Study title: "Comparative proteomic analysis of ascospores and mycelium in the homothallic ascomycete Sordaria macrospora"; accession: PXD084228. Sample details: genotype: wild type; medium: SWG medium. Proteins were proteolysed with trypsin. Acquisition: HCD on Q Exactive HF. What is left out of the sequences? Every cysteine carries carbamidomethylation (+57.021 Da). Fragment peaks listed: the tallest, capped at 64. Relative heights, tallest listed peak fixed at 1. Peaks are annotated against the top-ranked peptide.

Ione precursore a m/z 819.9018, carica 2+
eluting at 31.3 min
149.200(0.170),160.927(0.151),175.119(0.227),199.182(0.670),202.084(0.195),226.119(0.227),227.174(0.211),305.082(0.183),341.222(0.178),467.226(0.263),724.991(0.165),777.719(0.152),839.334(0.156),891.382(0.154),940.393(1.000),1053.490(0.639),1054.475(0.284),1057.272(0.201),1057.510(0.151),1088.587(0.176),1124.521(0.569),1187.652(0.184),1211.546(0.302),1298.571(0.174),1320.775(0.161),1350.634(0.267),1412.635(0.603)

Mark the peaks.
175.119 (y1 +R) | 467.226 (y3 +YE) | 940.393 (y7) | 1053.490 (y8 +I) | 1124.521 (y9 +A) | 1211.546 (y10 +S) | 1298.571 (y11 +S) | 1412.635 (y12 +N) | 227.174 (b2 +LL) | 341.222 (b3 +N) | 199.182 (a2) | 202.084 (int. NS)

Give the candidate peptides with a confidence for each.
LLNSSAITQEDYER (confidence 99%)